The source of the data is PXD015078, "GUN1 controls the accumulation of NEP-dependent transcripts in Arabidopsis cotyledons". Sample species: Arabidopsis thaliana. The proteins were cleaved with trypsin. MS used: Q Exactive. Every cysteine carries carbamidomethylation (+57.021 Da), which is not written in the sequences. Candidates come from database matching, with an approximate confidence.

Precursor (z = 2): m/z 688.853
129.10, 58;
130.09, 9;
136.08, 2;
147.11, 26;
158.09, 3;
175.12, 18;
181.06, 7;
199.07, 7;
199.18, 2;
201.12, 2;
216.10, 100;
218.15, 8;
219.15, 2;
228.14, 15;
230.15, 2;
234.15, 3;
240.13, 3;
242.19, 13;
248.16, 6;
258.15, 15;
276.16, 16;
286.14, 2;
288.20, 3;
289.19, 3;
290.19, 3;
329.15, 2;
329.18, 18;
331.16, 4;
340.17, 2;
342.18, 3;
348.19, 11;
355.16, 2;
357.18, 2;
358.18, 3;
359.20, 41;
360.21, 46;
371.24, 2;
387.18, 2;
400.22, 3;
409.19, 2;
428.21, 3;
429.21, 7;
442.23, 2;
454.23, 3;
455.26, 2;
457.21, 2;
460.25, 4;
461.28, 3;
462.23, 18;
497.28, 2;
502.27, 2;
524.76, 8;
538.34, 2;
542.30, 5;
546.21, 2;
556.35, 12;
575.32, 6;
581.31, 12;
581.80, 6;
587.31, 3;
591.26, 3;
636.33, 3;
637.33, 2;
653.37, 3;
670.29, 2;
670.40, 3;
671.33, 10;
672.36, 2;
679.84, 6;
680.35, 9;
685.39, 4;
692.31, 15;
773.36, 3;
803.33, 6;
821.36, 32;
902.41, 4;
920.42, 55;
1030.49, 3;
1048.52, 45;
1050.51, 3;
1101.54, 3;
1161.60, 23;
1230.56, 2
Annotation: 216.10 b2; 129.10 y1-18; 920.42 y8; 1048.52 y9; 821.36 y7; 147.11 y1; 1161.60 y10; 329.18 b3; 462.23 y4; 276.16 y2; 692.31 y6; 258.15 y2-18; 242.19 int IK; 556.35 b5; 581.31 y10^2+; 130.09 y1-17; 680.35 precursor-18^2+ iso1; 524.76 y9^2+; 199.07 b2-17; 803.33 y7-18; 679.84 precursor-18^2+; 902.41 y8-18; 685.39 b6; 1101.54 b10; 591.26 y5; 636.33 y11-18^2+; 387.18 y3-18; 538.34 b5-18
Plausible peptides:
1) SQIKVETEGEEK (firm, 99%)
PTMs: none
Molecular formula: C57H97N15O24
Calculated mass: 1375.6831 Da
Backbone bonds with an ion: 9 of 11
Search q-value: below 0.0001
Neutral mass: 1375.691 Da